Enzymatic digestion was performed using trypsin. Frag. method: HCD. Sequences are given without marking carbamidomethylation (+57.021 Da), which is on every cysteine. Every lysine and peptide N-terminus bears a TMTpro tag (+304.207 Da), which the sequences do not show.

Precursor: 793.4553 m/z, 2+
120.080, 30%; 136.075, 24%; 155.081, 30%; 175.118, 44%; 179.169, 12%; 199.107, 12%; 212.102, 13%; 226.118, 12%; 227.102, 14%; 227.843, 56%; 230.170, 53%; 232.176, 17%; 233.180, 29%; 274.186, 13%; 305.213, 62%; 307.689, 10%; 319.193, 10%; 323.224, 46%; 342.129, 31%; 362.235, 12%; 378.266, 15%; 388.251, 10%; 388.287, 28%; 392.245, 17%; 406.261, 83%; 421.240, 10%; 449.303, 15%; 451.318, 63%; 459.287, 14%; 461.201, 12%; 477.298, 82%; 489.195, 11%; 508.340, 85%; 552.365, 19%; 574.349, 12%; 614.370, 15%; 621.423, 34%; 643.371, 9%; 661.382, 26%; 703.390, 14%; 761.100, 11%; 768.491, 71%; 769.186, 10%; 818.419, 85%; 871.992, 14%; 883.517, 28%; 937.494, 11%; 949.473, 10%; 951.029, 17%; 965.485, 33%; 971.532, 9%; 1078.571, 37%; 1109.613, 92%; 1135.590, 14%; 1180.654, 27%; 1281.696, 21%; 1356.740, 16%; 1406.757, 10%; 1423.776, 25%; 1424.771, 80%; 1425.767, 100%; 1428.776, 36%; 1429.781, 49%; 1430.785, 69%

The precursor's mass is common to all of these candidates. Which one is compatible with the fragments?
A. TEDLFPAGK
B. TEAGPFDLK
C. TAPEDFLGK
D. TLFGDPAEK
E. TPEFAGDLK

TAPEDFLGK, listed as C. b and y ions with a match: 6 for A, 4 for B, 15 for C, 4 for D and 4 for E.

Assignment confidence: very high, 99%
Marked peaks:
* 451.318 = y1+ +K
* 508.340 = y2+ +G
* 621.423 = y3+ +L
* 768.491 = y4+ +F
* 883.517 = y5+ +D
* 1109.613 = y7+ +PE
* 1180.654 = y8+ +A
* 406.261 = b1+ +T
* 477.298 = b2+ +A
* 574.349 = b3+ +P
* 703.390 = b4+ +E
* 818.419 = b5+ +D
* 965.485 = b6+ +F
* 1078.571 = b7+ +L
* 1135.590 = b8+ +G
* 459.287 = b2-H2O+
* 378.266 = a1+
* 449.303 = a2+
* 937.494 = a6+
* 199.107 = PE-CO internal
* 227.102 = PE internal
* 342.129 = PED internal
* 489.195 = PEDF internal
* 120.080 = Imm-F
* 305.213 = cleaved tag